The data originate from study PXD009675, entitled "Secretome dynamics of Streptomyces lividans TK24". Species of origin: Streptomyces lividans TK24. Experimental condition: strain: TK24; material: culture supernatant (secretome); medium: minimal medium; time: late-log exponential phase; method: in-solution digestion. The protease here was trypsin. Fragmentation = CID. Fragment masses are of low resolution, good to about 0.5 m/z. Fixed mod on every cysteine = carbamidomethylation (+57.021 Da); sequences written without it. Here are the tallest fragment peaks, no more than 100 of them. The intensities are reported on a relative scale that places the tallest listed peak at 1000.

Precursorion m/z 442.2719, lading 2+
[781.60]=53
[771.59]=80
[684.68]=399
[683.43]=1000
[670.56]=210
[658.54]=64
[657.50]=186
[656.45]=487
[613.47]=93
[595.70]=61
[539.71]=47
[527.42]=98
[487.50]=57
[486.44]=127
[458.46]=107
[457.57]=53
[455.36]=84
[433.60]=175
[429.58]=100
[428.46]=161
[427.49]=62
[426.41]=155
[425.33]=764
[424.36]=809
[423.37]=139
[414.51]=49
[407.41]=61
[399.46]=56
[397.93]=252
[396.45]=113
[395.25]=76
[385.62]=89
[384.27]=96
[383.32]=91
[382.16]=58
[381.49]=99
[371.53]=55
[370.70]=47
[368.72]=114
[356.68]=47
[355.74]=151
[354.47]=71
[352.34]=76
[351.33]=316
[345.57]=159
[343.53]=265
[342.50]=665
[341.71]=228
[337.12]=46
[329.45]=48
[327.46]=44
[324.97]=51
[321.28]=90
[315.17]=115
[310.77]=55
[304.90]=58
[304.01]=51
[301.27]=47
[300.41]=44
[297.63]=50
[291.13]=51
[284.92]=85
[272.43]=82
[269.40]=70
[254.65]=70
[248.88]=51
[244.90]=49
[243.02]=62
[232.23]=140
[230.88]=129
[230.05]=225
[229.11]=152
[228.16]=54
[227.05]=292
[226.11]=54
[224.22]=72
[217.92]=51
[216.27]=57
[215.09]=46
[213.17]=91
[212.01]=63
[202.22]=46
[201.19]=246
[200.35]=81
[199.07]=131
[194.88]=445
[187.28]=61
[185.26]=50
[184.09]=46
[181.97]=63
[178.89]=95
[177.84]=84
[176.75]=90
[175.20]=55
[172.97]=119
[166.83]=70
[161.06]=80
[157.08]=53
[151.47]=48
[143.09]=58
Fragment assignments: 175.20 y1 +R, 232.23 y2 +G, 458.46 y4 +LL, 683.43 y7 +PGA, 342.50 y7++, 201.19 b2 +VT, 433.60 parent-H2O++
Candidates:
1. VTPGALLGR | 0.90
Elemental formula: C39H70N12O11
Monoisotopic mass: 882.5287 Da
Precursor error: +0.6 ppm
Matched intensity: 18%
Bonds covered: 4 of 8
Organism: Streptomyces lividans
Precursor neutral mass: 882.529 Da
Order taken from the database: V1-T2, P3-A5